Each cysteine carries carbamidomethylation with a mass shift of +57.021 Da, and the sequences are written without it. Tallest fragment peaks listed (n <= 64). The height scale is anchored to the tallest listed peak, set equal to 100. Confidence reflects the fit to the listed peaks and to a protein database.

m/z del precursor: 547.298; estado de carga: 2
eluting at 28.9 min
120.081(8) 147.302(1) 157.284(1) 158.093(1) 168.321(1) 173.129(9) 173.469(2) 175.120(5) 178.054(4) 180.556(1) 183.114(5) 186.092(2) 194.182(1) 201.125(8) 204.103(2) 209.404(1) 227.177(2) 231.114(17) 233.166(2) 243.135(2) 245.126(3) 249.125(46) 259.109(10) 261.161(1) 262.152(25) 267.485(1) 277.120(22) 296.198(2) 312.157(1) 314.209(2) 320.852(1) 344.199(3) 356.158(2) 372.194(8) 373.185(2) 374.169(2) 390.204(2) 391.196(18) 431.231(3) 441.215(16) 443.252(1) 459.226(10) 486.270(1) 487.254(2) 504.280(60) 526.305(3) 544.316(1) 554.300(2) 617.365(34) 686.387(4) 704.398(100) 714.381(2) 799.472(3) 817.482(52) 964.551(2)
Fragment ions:
imm F: 120.08
y1-NH3+: 158.09
int(LS-CO): 173.13
y1+: 175.12
int(LS-H2O): 183.11
int(LS): 201.13
int(IL): 227.18
int(FL-CO): 233.17
int(LE): 243.14
y2-NH3+: 245.13
a2+: 249.13
b2-H2O+: 259.11
int(FL): 261.16
y2+: 262.15
b2+: 277.12
int(LSI-H2O): 296.20
int(LSI): 314.21
b3-H2O+: 372.19
y3-H2O+: 373.19
y3-NH3+: 374.17
b3+: 390.20
y3+: 391.20
int(SILE): 443.25
b4-H2O+: 459.23
y4-H2O+: 486.27
y4-NH3+: 487.25
y4+: 504.28
y5+: 617.37
y6-H2O+: 686.39
y6+: 704.40
y7-H2O+: 799.47
y7+: 817.48
y8+: 964.55
Sequences that fit:
- EFLSILESR, probability 0.99
Modifications: none | Calculated mass: 1092.5815 Da | Matched intensity: 87% | Bonds covered: 8 of 8 | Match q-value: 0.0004 | Measured neutral mass: 1092.581 Da

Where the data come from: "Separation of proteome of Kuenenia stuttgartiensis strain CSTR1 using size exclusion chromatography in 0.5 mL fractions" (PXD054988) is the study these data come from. The sample under study is from Candidatus Kuenenia stuttgartensis. Sample conditions: run type: fraction series; strain: CSTR1; material: cell extract; extract: size exclusion fraction F4 (0.5 mL); fraction: F4. Digested with trypsin. MS/MS on Orbitrap Fusion, fragmentation by HCD.